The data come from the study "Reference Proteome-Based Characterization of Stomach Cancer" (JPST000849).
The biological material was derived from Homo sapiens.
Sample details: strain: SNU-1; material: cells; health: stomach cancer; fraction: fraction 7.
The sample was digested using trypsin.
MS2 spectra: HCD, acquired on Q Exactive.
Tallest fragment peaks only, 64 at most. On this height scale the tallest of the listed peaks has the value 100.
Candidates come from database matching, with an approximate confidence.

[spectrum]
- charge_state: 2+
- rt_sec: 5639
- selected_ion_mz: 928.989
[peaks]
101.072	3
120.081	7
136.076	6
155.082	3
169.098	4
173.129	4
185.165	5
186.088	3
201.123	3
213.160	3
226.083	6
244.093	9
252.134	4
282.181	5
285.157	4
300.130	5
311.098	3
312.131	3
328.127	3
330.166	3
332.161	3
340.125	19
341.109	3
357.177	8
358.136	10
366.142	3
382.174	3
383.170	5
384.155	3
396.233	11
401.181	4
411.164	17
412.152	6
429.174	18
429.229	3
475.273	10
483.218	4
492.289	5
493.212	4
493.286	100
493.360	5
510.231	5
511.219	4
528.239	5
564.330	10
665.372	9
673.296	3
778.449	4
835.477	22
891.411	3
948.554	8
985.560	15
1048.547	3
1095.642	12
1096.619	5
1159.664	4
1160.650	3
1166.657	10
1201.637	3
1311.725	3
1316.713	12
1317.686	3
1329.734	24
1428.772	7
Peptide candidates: {"ENNAVYAFLGLTAPPGSK[Label:13C(6)15N(2)]": 0.99}
Modifications: a heavy SILAC label on K18
Chemical formula: C78[13C]6H129N19[15N]2O26
Intensity explained: 75%
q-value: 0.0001
Protein: Adapter SH3BGRL (SH3BGRL, O75368)
Location: 87-104
Species: Homo sapiens
Order taken from the database: E1-N2, P15-K18
Annotation:
* 396.23 = y4
* 493.29 = y5
* 564.33 = y6
* 665.37 = y7
* 778.45 = y8
* 835.48 = y9
* 948.55 = y10
* 1095.64 = y11
* 1166.66 = y12
* 1329.73 = y13
* 1428.77 = y14
* 244.09 = b2
* 358.14 = b3
* 429.17 = b4
* 528.24 = b5
* 475.27 = y5-H2O
* 1311.73 = y13-H2O
* 226.08 = b2-H2O
* 340.13 = b3-H2O
* 341.11 = b3-NH3
* 411.16 = b4-H2O
* 412.15 = b4-NH3
* 510.23 = b5-H2O
* 511.22 = b5-NH3
* 673.30 = b6-H2O
* 891.41 = b8-H2O
* 401.18 = a4
* 155.08 = int PG
* 169.10 = int AP
* 186.09 = int NA
* 252.13 = int PPG
* 285.16 = int NAV
* 300.13 = int NNA
* 382.17 = int YAF
* 120.08 = imm(F)
* 136.08 = imm(Y)